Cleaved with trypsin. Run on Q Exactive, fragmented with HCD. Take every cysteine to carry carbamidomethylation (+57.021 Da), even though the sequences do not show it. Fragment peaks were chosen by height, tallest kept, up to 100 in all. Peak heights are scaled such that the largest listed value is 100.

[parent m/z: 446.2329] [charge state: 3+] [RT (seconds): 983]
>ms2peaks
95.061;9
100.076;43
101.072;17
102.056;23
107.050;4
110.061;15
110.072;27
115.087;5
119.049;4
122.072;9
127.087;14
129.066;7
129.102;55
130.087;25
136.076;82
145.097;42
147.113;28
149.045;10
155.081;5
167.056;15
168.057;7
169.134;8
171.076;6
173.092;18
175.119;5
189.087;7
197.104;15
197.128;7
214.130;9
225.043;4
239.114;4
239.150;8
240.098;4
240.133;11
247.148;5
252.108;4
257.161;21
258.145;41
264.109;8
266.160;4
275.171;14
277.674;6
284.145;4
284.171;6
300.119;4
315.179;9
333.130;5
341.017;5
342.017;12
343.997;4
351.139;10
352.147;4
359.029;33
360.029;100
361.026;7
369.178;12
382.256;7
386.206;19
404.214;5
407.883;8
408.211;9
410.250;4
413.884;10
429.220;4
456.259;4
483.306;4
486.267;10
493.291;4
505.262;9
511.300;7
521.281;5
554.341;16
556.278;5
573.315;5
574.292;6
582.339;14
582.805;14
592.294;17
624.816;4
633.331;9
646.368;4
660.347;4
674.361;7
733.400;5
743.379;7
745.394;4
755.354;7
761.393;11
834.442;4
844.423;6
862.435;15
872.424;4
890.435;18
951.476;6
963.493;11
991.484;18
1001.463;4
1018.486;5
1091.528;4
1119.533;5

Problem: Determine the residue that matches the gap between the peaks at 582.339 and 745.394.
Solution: The gap comes to 163.055. The residue that fits is tyrosine (Y), residue mass 163.063.

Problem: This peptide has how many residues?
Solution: 12 residues long.

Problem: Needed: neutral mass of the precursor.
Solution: Neutral mass = 3 × (m/z − 1.00728) = 1335.677 Da.

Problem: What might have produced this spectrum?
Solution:
1. ATGRPVYSTEQK	99%

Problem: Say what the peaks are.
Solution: 101.072 is immonium Q | 102.056 is immonium E | 129.102 is y1-H2O | 130.087 is y1-NH3 | 136.076 is immonium Y | 145.097 is a2 | 147.113 is y1 | 155.081 is b2-H2O | 173.092 is b2 | 257.161 is y2-H2O | 258.145 is y2-NH3 | 275.171 is y2 | 315.179 is int(TGR) | 369.178 is y6-H2O^2 | 386.206 is y3-H2O | 404.214 is y3 | 408.211 is b8-NH3^2 | 410.250 is int(GRPV) | 505.262 is y4 | 554.341 is a6 | 582.339 is b6 | 582.805 is y10^2 | 592.294 is y5 | 624.816 is y11-NH3^2 | 633.331 is y11^2 | 745.394 is b7 | 755.354 is y6 | 951.476 is y8

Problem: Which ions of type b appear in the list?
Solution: b2, b6 and b7.

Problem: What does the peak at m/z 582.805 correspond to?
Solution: That peak, m/z 582.805, is y10^2: the last 10 residues (GRPVYSTEQK), charge 2+.

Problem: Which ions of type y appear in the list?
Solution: y1, y2, y3, y4, y5, y6, y8, y10 and y11.